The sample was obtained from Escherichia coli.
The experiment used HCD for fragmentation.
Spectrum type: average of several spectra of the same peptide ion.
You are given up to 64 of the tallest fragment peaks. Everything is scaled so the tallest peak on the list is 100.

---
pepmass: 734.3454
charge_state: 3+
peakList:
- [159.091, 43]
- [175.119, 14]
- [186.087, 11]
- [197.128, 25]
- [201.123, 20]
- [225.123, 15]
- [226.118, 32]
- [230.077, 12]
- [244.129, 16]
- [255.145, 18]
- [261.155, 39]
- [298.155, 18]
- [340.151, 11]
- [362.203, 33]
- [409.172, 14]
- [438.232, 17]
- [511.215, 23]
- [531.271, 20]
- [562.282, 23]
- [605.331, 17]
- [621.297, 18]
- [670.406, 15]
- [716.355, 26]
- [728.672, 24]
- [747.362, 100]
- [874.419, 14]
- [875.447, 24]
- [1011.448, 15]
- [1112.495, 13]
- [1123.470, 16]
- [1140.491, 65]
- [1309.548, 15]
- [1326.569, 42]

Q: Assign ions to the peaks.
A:
  159.091 imm. W
  186.087 int GQ
  197.128 a2
  225.123 b2
  230.077 int DN
  244.129 y2-NH3
  261.155 y2
  340.151 b3
  362.203 y3
  438.232 y8^2
  511.215 b5
  531.271 y9^2
  562.282 y5
  621.297 y16^3
  728.672 prec-NH3^3
  747.362 y7
  874.419 y15^2
  1011.448 b9
  1112.495 a10
  1123.470 b10-NH3
  1140.491 b10
  1309.548 b11-NH3
  1326.569 b11

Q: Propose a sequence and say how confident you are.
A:
1. Q[Gln->pyro-Glu]LDNGQSREEWKGQAETNK (secure)